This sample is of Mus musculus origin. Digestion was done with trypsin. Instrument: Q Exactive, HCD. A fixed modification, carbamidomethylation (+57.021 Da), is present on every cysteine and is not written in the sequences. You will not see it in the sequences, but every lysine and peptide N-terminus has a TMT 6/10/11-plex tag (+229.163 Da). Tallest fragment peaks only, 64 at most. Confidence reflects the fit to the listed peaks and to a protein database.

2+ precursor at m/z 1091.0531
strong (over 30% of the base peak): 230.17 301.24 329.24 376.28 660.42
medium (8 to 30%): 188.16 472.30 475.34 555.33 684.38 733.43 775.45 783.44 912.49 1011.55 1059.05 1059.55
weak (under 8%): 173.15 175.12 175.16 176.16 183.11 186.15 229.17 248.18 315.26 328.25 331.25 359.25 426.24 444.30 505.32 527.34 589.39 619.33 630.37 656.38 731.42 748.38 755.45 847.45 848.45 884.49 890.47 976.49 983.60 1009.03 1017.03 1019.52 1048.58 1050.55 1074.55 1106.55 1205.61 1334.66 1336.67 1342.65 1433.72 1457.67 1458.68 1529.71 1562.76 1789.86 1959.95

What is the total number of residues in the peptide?
A total of 15 residues.

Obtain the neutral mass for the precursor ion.
That works out to 2180.092 Da: (m/z − 1.00728) × 2.

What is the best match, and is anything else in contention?
VE[+14.0157]M[+15.9949]EVEVSEDDANVK [0.90]

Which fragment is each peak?
230.17 [cleaved tag], 376.28 [y1], 329.24 [b1], 660.42 [y4], 301.24 [a1], 1059.55 [precursor-CH4SO(2+) iso1], 472.30 [b2], 684.38 [b4-CH4SO], 912.49 [b6-CH4SO], 1059.05 [precursor-CH4SO(2+)], 475.34 [y2], 555.33 [b3-CH4SO], 775.45 [y5], 783.44 [b5-CH4SO], 1011.55 [b7-CH4SO], 1106.55 [y8], 589.39 [y3], 890.47 [y6], 748.38 [b4], 976.49 [b6], 1458.68 [b11-CH4SO iso1], 1457.67 [b11-CH4SO], 1019.52 [y7], 1205.61 [y9], 444.30 [a2], 1334.66 [y10], 619.33 [b3], 359.25 [y1-NH3], 1433.72 [y11], 1562.76 [y12], 1342.65 [b10-CH4SO], 847.45 [b5]

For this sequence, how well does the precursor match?
The calculated m/z comes out at 1091.0535, for an error of -0.4 ppm.

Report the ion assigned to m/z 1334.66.
The ion observed at m/z 1334.66 is y10. It represents the last 10 residues (EVSEDDANVK), charge 1+.

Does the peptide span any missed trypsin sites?
Missed cleavages: none.

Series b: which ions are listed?
b1, b2, b3, b4, b5 and b6.